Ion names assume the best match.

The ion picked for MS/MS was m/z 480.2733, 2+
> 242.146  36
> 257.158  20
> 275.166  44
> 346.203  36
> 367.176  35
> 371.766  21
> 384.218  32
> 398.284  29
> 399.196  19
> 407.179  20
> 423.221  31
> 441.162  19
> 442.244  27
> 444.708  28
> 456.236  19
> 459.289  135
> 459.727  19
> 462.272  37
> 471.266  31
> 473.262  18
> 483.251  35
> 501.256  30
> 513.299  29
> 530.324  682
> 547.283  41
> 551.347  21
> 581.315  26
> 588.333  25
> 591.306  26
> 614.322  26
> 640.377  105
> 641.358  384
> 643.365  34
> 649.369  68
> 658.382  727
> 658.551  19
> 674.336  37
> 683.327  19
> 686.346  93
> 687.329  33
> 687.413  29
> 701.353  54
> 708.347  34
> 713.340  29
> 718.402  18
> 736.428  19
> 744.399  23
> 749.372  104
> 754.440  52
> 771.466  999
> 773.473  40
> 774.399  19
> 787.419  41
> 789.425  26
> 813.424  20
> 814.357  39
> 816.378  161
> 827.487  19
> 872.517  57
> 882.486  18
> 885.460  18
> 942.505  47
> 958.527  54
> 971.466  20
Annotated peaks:
m/z 275.166: y2
m/z 346.203: y3
m/z 459.289: y4
m/z 530.324: y5
m/z 658.382: y6
m/z 771.466: y7
m/z 872.517: y8
m/z 501.256: b5
m/z 257.158: y2-H2O
m/z 513.299: y5-NH3
m/z 641.358: y6-NH3
m/z 754.440: y7-NH3
m/z 483.251: b5-H2O
m/z 471.266: precursor-H2O++
m/z 242.146: int LQ
m/z 384.218: int QALA
What it could be: {"STLQALAQK": 0.99}
PTMs: none; Theoretical neutral mass: 958.5447 Da; Bonds covered: 7 of 8; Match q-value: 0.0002; Source protein: Prefoldin subunit 2 (PDIGIT_LOCUS2239, A0A9W4U6S9); Location: 22-30; Taxon: Periconia digitata; Residues whose order the peaks leave open: Q8-K9

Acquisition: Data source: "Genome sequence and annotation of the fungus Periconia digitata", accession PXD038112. Derived from Periconia digitata. Recorded for this sample: strain: Y3 (CNCM I-4278); material: mycelium. Protein cleavage by trypsin. Instrument = timsTOF Pro.